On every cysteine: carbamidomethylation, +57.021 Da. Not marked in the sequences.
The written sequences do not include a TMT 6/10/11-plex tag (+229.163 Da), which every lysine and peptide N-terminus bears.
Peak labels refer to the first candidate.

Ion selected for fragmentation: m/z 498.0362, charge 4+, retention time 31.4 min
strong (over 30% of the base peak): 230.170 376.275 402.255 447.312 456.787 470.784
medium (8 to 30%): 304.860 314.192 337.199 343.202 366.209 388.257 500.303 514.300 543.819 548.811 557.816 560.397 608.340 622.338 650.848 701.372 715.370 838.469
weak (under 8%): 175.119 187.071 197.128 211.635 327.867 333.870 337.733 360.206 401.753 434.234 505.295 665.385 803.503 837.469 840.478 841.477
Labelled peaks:
internal-EG	187.07
intact tag	230.17
b4+++	314.19
b2++	337.73
b5+++	343.20
y1+	376.28
b3++	402.26
b8+++	434.23
y2+	447.31
b4++	470.78
b5-H2O++	505.30
b5++	514.30
b6-H2O++	548.81
b6++	557.82
y3+	560.40
b7++	622.34
b8++	650.85
b9++	715.37
b3+	803.50
Peptide: KSEHSSEGELAK
Reliability: 99%
Formula: C77[13C]12H148N19[15N]3O28 | Precursor error: +0.5 ppm | Share of listed intensity explained: 70% | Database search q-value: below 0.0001 | Protein match: Basigin (Bsg, P18572) | Species: Mus musculus | Neutral mass: 1988.116 Da | Order not fixed by the main ion series: K1-S2

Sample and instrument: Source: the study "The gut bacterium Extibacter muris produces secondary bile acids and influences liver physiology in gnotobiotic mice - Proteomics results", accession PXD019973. The biological source of the sample is Mus musculus. The sample: material: liver. Cleavage enzyme: trypsin. The mass spectrometer used for acquisition was Q Exactive HF.